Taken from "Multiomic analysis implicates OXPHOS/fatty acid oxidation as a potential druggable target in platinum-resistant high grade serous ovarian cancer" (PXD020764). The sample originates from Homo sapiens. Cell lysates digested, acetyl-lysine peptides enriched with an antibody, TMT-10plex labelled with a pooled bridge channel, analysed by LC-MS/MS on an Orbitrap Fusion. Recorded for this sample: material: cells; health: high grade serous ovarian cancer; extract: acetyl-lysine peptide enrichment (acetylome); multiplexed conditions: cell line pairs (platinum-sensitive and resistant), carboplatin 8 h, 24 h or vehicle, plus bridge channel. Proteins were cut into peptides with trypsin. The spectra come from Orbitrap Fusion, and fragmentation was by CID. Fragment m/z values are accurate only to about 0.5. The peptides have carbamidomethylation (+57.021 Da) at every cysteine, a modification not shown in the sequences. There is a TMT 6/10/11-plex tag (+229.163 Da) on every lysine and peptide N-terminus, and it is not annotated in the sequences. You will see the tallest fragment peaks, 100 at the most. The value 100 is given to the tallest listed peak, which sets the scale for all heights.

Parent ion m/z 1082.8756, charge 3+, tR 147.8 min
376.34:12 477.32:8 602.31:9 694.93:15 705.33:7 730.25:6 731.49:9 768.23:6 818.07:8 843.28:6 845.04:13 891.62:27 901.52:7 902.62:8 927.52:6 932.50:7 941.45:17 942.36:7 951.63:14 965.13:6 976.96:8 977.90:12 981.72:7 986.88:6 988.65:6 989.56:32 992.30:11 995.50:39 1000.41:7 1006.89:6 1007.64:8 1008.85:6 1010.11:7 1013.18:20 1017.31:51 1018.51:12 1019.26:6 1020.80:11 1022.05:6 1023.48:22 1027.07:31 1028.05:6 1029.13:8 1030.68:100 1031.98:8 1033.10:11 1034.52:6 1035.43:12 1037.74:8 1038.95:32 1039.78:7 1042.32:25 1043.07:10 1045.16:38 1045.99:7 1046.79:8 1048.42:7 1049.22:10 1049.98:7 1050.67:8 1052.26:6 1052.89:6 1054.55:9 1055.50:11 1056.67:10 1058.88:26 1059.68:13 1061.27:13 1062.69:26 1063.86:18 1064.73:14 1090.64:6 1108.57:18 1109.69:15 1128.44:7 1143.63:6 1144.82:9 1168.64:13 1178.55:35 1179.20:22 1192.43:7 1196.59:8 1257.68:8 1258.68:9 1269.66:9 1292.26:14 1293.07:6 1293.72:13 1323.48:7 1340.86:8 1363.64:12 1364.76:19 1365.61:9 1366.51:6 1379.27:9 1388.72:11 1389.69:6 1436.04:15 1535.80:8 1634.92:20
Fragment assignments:
mz,ion
376.34,y1
477.32,y2
705.33,y4
818.07,b11++
843.28,b5
891.62,y6
989.56,b15++
995.50,y16++
1054.55,y7
1143.63,b7
1168.64,y8
1178.55,b18++
1257.68,b8
1269.66,y9
1340.86,y10
1388.72,b9
1389.69,b9 13C
1535.80,b10
1634.92,b11
First choice: EEILENWNMFVGSQATNYGEDLTK (high, 90%)
Theoretical neutral mass: 3245.5956 Da; Bond coverage: 14 of 23; Protein: Reticulocalbin-1 (RCN1, Q15293); Location: 303-326